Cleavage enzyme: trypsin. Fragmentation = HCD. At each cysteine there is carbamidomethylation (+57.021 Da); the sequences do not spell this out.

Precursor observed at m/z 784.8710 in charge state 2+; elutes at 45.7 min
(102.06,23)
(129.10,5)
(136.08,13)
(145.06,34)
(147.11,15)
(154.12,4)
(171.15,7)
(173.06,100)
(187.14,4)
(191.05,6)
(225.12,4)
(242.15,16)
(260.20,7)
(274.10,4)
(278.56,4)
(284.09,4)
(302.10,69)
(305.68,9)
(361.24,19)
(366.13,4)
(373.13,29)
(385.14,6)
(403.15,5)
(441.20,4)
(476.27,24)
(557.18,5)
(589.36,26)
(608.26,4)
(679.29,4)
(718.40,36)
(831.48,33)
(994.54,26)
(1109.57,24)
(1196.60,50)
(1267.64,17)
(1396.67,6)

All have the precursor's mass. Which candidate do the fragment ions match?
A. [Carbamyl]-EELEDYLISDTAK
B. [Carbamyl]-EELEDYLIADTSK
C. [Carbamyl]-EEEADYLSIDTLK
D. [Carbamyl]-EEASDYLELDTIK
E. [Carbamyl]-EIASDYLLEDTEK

D
Counting the matched b and y ions gives 5 for A, 5 for B, 9 for C, 15 for D and 3 for E.

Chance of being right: 0.90
Interpreted peaks: 173.06 is b1; 302.10 is b2; 1196.60 is y10; 718.40 is y6; 145.06 is a1; 831.48 is y7; 373.13 is b3; 589.36 is y5; 994.54 is y8; 476.27 is y4; 1109.57 is y9; 102.06 is imm(E); 361.24 is y3; 1267.64 is y11; 147.11 is y1; 136.08 is imm(Y); 260.20 is y2; 1396.67 is y12; 129.10 is y1-H2O; 403.15 is EASD internal; 557.18 is b5-H2O; 274.10 is a2; 366.13 is SDY internal; 284.09 is b2-H2O